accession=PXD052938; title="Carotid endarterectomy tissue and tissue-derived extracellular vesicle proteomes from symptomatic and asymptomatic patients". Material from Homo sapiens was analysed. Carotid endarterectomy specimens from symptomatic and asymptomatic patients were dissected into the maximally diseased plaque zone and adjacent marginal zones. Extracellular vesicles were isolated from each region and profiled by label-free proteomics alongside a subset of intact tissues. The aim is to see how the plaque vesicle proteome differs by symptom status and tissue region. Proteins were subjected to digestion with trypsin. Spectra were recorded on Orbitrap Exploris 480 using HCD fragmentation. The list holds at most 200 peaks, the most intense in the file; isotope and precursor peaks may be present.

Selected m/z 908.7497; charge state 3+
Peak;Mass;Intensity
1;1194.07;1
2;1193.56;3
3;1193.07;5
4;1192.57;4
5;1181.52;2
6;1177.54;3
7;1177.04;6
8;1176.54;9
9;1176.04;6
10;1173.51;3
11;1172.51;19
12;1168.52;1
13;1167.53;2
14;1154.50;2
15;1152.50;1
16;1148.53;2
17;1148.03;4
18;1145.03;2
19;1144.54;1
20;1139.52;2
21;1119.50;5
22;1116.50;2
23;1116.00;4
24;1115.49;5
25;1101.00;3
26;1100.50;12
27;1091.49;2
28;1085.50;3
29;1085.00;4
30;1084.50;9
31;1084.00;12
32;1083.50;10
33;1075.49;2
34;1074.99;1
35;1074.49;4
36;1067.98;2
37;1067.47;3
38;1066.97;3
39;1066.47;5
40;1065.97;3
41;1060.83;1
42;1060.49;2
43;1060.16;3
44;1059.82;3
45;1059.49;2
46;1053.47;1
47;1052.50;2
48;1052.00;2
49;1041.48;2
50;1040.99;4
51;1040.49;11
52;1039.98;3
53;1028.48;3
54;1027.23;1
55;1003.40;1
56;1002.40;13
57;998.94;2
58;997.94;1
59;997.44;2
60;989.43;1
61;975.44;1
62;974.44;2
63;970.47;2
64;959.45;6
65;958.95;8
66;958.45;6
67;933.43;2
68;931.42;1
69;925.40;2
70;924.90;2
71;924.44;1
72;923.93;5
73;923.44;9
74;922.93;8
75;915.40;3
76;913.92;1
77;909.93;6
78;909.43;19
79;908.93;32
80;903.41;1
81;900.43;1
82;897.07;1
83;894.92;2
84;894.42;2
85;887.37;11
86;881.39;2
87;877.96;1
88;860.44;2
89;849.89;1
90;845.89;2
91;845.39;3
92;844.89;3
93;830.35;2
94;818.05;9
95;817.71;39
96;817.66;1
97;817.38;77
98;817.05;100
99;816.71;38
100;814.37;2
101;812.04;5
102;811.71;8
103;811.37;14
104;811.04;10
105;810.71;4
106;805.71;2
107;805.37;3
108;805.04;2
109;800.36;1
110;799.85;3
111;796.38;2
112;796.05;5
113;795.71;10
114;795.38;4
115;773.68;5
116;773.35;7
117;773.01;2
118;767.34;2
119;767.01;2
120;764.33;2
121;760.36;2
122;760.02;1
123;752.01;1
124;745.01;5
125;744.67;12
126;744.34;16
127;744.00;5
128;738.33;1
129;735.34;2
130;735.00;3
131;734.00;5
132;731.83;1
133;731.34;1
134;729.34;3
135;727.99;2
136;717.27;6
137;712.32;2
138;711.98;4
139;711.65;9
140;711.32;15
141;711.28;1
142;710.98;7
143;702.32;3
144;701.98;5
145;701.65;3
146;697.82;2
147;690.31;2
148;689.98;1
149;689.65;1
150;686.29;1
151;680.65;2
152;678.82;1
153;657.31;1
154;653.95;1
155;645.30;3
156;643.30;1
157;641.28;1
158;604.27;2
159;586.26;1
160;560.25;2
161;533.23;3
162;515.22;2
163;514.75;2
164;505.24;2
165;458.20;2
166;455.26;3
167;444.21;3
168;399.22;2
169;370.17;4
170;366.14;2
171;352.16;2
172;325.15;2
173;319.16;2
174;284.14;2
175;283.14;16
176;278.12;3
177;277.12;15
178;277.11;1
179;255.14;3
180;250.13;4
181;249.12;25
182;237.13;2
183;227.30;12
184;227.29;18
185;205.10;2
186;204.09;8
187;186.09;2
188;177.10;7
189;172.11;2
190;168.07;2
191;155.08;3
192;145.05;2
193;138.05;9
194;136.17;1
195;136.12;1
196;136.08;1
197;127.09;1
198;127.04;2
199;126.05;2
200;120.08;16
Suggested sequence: FEPGQSYAGVVQYSHSQM(ox)QEHVSL
Confidence: 90%
Mods: oxidation on M18
Calculated mass: 2723.2286 Da
Precursor error: -0.5 ppm
Explained intensity: 42%
Bond coverage: 11 of 23
Source protein: Collagen alpha-1(VI) chain (COL6A1, P12109)
Residues: 653-676
Precursor neutral mass: 2723.227 Da
Peptide ends: one end was not made by the enzyme
Interpreted peaks:
m/z 455.26: y4
m/z 1074.49: y9
m/z 844.89: y14 2+
m/z 894.42: y15 2+
m/z 922.93: y16 2+
m/z 958.45: y17 2+
m/z 1039.98: y18 2+
m/z 1083.50: y19 2+
m/z 1176.04: y21 2+
m/z 816.71: y22 3+
m/z 277.12: b2
m/z 933.43: b17 2+
m/z 641.28: y11-NH3 2+
m/z 913.92: y16-H2O 2+
m/z 1167.53: y21-NH3 2+
m/z 249.12: a2
m/z 120.08: imm. F
m/z 136.08: imm. Y
m/z 250.13: a2 13C
m/z 278.12: b2 13C
m/z 817.05: y22 3+ 13C
m/z 817.38: y22 3+ 13C2
m/z 817.71: y22 3+ 13C3
m/z 845.39: y14 2+ 13C
m/z 845.89: y14 2+ 13C2
m/z 894.92: y15 2+ 13C
m/z 923.44: y16 2+ 13C
m/z 923.93: y16 2+ 13C2
m/z 924.44: y16 2+ 13C3
m/z 958.95: y17 2+ 13C
m/z 959.45: y17 2+ 13C2
m/z 1075.49: y9 13C
m/z 1084.00: y19 2+ 13C
m/z 1084.50: y19 2+ 13C2
m/z 1085.00: y19 2+ 13C3
m/z 1176.54: y21 2+ 13C
m/z 1177.04: y21 2+ 13C2
m/z 1177.54: y21 2+ 13C3